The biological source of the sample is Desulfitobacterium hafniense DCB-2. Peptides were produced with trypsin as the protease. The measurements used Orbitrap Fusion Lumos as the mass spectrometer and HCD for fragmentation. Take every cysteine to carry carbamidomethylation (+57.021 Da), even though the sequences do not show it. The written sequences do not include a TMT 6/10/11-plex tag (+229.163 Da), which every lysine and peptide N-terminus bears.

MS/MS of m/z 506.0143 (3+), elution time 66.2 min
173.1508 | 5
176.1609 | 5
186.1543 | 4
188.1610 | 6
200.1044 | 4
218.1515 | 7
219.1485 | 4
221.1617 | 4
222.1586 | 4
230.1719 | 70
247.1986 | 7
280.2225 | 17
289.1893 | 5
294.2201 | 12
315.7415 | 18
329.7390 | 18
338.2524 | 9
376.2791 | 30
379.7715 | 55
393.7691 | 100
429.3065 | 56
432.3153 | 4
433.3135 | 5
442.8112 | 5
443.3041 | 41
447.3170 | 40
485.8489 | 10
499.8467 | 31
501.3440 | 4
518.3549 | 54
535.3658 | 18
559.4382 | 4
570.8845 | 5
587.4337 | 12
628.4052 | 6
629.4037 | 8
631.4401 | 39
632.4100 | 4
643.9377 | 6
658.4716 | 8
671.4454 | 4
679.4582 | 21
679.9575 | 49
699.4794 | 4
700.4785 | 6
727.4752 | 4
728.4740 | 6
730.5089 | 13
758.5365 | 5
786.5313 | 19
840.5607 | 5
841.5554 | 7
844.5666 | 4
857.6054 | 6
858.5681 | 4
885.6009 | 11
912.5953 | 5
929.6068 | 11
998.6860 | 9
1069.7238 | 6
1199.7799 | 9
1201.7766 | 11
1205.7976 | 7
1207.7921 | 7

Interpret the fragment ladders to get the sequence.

The precursor at m/z 506.0143 with charge 3+ has a neutral mass of 1515.021 Da.

From the C-terminus, the y series, with water plus one proton (19.018) as its origin:
y1 376.2791: +357.2613 = K(+229.16)
y2 447.3170: +71.0379 = A
y3 518.3549: +71.0379 = A
y4 631.4401: +113.0852 = L/I
y5 730.5089: +99.0688 = V
y6 858.5681: +128.0592 = Q
y7 929.6068: +71.0387 = A
Remaining mass between the last y ion and MH+: 586.42 = K(+229.16) with the terminal +229.16

Starting from a proton (1.007), the b series reads from the N-terminus:
b1 587.4337: +586.4264 = K(+229.16) with the terminal +229.16
b2 658.4716: +71.0379 = A
b3 786.5313: +128.0597 = Q
b4 885.6009: +99.0696 = V
b5 998.6860: +113.0851 = L/I
b6 1069.7238: +71.0378 = A
Remaining mass between the last b ion and MH+ - H2O: 428.29 = possibly A + K(+229.16) (order not shown)

Answer: the peptide is KAQVLAAK, with calculated mass 1515.012 Da. Caveat: nothing in these steps tells L from I.

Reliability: 99%
Explained peaks: 200.1044 internal AQ, 230.1719 whole tag, 294.2201 b1^2, 329.7390 b2^2, 376.2791 y1, 393.7691 b3^2, 429.3065 y2-18, 443.3041 b4^2, 447.3170 y2, 499.8467 b5^2, 518.3549 y3, 535.3658 b6^2, 559.4382 a1, 570.8845 b7^2, 587.4337 b1, 631.4401 y4, 658.4716 b2, 730.5089 y5, 758.5365 a3, 786.5313 b3, 857.6054 a4, 858.5681 y6, 885.6009 b4, 929.6068 y7, 998.6860 b5, 1069.7238 b6